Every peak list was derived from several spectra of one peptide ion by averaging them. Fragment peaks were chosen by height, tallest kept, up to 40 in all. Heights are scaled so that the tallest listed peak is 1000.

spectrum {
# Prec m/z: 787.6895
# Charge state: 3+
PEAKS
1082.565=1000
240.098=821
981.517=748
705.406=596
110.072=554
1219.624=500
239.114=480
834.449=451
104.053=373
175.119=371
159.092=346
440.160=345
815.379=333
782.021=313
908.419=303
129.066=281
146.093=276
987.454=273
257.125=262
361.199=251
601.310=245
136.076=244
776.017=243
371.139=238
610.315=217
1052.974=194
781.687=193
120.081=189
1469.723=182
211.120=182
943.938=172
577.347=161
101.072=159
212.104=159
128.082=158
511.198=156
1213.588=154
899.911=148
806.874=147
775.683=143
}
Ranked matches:
1) QQMSAWC[Carbamidomethyl]SYHTFEGAAAFLR 99%
Mods: carbamidomethylation on C7
Calculated mass: 2360.0467 Da
Share of listed intensity explained: 84%
From protein: Bacterial non-heme ferritin (ftnA, P0A998)
Protein positions: 25-44
Labelled peaks: 175.119 y1 +R, 577.347 y5, 705.406 y7 +GA, 834.449 y8 +E, 981.517 y9 +F, 1082.565 y10 +T, 1219.624 y11 +H, 610.315 y11^2, 1469.723 y13 +SY, 815.379 y14^2 +C[Carbamidomethyl], 908.419 y15^2 +W, 943.938 y16^2 +A, 987.454 y17^2 +S, 1052.974 y18^2 +M, 257.125 b2 +QQ, 601.310 y11-18^2, 806.874 y14-17^2, 899.911 y15-17^2, 239.114 b2-18, 240.098 b2-17, 371.139 b3-17, 101.072 a1, 781.687 p-18^3, 782.021 p-17^3, 129.066 internal GA, 104.053 imm(M), 110.072 imm(H), 120.081 imm(F), 136.076 imm(Y), 159.092 imm(W)

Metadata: Origin (species): Escherichia coli. Fragmented using HCD.